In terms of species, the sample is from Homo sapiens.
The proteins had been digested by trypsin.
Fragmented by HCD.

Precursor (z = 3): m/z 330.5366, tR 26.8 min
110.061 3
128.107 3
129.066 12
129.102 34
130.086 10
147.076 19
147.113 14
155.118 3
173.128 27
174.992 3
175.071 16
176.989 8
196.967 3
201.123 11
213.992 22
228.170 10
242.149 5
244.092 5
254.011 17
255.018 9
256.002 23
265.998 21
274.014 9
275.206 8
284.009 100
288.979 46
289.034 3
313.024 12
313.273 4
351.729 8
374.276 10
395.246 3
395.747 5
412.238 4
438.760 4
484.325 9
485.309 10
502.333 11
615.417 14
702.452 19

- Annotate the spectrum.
  147.113 → y1 +K
275.206 → y2 +K
374.276 → y3 +V
502.333 → y4 +Q
615.417 → y5 +I
702.452 → y6 +S
351.729 → y6++
395.246 → y7++ +S
438.760 → y8++ +S
201.123 → b2 +LS
129.102 → y1-H2O
130.086 → y1-NH3
484.325 → y4-H2O
485.309 → y4-NH3
173.128 → a2

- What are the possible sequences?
  LSSSIQVKK
Confidence: near certain, 99%
Not ruled out: nothing close

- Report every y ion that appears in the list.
  y1, y2, y3, y4, y5, y6, y7 and y8.